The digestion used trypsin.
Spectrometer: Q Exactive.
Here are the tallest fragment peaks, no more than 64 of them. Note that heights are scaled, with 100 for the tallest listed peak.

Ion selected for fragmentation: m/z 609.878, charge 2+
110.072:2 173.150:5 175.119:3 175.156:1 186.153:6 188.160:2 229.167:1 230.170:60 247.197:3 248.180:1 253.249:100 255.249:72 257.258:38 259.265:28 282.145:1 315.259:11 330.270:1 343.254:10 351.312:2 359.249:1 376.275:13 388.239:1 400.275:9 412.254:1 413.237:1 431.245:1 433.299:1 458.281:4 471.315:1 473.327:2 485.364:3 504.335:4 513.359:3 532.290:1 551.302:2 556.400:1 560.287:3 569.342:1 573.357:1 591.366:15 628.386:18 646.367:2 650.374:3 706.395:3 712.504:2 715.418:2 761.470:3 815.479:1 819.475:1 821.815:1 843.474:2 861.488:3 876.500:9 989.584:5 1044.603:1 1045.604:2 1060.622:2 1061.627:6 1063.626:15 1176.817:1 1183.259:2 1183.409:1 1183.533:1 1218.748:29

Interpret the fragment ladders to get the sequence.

A precursor at m/z 609.878 with charge 2+ means a neutral mass of 1217.741 Da.

y ladder (C-terminus first), start = water + proton (19.018):
y1 376.275: +357.257 = K(+229.16)
y2 504.335: +128.060 = Q
y3 591.366: +87.031 = S
y4 706.395: +115.029 = D
y5 819.475: +113.080 = L/I
y6 876.500: +57.025 = G
Step from the last y ion to MH+: 342.25 = L/I with the terminal +229.16

The b series goes from the N-terminus, and its starting value is a proton (1.007):
b1 343.254: +342.247 = L/I with the terminal +229.16
b2 400.275: +57.021 = G
b3 513.359: +113.084 = L/I
b4 628.386: +115.027 = D
b5 715.418: +87.032 = S
b6 843.474: +128.056 = Q
Remainder from the last b ion to MH+ minus water: 357.26 = K(+229.16)

The match is the peptide [+229.1629]-LGLDSQK[+229.1629]. Its calculated mass is 1217.739 Da. These steps cannot tell L from I.

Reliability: 99%
Annotated peaks:
230.170 → whole tag
315.259 → a1
343.254 → b1
359.249 → y1-17
376.275 → y1
400.275 → b2
485.364 → a3
504.335 → y2
513.359 → b3
573.357 → y3-18
591.366 → y3
628.386 → b4
706.395 → y4
715.418 → b5
815.479 → a6
819.475 → y5
843.474 → b6
876.500 → y6
1218.748 → p